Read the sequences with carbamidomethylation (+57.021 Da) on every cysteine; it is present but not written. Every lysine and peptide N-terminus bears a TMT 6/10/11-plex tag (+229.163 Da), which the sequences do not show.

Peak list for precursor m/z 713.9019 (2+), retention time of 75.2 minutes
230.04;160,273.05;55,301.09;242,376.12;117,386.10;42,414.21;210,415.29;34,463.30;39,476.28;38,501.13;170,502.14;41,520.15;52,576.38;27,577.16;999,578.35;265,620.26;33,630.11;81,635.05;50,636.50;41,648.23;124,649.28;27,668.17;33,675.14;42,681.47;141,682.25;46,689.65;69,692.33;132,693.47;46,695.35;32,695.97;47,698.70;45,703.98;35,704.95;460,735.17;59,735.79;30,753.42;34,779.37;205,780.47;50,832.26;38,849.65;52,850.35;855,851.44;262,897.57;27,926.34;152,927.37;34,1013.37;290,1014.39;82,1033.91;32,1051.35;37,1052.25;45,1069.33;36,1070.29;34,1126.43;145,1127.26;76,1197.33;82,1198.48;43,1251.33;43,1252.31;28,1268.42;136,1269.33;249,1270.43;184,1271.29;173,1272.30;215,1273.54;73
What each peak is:
376.12 → y1
463.30 → y2
520.15 → y3
577.16 → y4
692.33 → y5
779.37 → y6
926.34 → y7
1013.37 → y8
1126.43 → y9
301.09 → b1
414.21 → b2
501.13 → b3
648.23 → b4
735.17 → b5
850.35 → b6
1051.35 → b9
675.14 → y5-NH3
630.11 → b4-H2O
832.26 → b6-H2O
273.05 → a1
386.10 → a2
620.26 → a4
704.95 → precursor-H2O²⁺
415.29 → b2 13C
578.35 → y4 13C
649.28 → b4 13C
693.47 → y5 13C
780.47 → y6 13C
851.44 → b6 13C
927.37 → y7 13C
1014.39 → y8 13C
1127.26 → y9 13C
Call: ALSFSDGGSK (prob. 0.99)
Formula: C57[13C]8H105N13[15N]2O20 | Calculated monoisotopic mass: 1425.7869 Da | Neutral mass: 1425.789 Da | Order not shown by the fragments: none

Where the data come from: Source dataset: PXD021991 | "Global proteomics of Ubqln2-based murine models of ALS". The study covers Homo sapiens and Mus musculus. The sample was digested using trypsin. Fragmentation was carried out by CID. Fragment tolerance: 0.5 m/z.